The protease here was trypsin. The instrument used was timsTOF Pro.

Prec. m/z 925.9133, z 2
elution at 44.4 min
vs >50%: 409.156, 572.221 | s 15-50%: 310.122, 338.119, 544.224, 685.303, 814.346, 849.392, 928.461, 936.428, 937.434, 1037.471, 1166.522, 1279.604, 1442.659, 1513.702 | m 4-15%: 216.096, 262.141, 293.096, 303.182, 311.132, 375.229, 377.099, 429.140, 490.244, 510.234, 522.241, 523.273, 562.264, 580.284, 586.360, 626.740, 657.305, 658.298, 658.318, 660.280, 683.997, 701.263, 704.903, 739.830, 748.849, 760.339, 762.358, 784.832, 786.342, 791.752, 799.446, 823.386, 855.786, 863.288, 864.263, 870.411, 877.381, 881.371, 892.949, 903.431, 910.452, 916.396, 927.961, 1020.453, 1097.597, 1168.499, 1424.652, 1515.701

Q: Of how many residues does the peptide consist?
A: Residue count: 16.

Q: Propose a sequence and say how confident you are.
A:
1. C[+71.0371]YAYIETSSNSADIDK	0.99

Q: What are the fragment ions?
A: 262.141 y2, 375.229 y3, 490.244 y4, 762.358 y7, 849.392 y8, 936.428 y9, 1037.471 y10, 1166.522 y11, 1279.604 y12, 1442.659 y13, 1513.702 y14, 338.119 b2, 409.156 b3, 572.221 b4, 685.303 b5, 814.346 b6, 1020.453 y10-17, 510.234 y10-18^2, 1424.652 y13-18, 748.849 y14-17^2, 310.122 a2, 544.224 a4, 657.305 a5

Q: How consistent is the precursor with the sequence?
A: Calculation gives m/z 925.9093, hence an error of +4.3 ppm.

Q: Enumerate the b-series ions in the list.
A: b2, b3, b4, b5 and b6.

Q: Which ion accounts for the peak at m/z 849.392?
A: m/z 849.392 represents y8, namely the last 8 residues (SNSADIDK), charge 1+.

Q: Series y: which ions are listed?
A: y2, y3, y4, y7, y8, y9, y10, y11, y12, y13 and y14.